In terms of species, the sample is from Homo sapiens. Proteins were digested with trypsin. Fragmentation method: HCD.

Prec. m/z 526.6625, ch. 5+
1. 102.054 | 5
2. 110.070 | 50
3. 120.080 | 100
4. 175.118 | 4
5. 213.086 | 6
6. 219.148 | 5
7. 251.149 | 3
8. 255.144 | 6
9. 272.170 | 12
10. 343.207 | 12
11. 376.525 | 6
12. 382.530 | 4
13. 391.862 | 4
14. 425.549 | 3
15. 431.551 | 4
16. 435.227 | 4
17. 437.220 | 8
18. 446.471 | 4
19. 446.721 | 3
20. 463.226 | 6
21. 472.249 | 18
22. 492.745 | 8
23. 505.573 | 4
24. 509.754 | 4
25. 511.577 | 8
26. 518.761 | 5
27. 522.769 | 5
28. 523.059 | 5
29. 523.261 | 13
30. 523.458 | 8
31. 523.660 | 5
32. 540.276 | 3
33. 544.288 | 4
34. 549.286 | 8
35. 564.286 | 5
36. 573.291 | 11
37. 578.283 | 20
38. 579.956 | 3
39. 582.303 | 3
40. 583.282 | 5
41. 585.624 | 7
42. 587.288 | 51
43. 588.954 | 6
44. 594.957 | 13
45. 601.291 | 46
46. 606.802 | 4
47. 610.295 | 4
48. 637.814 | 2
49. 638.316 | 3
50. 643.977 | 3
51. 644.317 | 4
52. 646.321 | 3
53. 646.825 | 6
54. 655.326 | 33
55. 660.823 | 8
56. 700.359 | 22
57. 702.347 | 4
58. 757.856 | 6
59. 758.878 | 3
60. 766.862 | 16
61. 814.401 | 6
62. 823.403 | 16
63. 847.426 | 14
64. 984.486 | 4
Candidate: EPDDRRPLGHFPDIHFVEEAPR
Confidence: 99%
Matched intensity: 85%; Bond coverage: 13 of 21; From protein: Arachidonate 12-lipoxygenase, 12R-type (ALOX12B, O75342); Taxon: Homo sapiens; Measured neutral mass: 2628.276 Da; Residues whose order the peaks leave open: E1-G9
Peak identities:
y1: 175.118
y2: 272.170
y3: 343.207
y4: 472.249
y5: 601.291
y6: 700.359
y7: 847.426
y8: 984.486
y8^2+: 492.745
y9^2+: 549.286
y10^2+: 606.802
y11^2+: 655.326
y11^3+: 437.220
b9^2+: 518.761
b10^2+: 587.288
b10^3+: 391.862
b11^2+: 660.823
b13^2+: 766.862
b13^3+: 511.577
b14^2+: 823.403
b15^3+: 594.957
b16^3+: 643.977
y2-NH3: 255.144
y5-H2O: 583.282
y11-H2O^2+: 646.321
b9-H2O^2+: 509.754
b10-H2O^2+: 578.283
b13-H2O^2+: 757.856
b14-H2O^2+: 814.401
a1: 102.054
p-H2O^5+: 523.059
p-NH3^5+: 523.261
int(PD): 213.086
int(IH): 251.149
int(PDIH): 463.226
int(PDIHF): 610.295
immonium H: 110.070
immonium F: 120.080
p-NH3^5+ isotope: 523.458
p-NH3^5+ 2nd isotope: 523.660
b16^3+ isotope: 644.317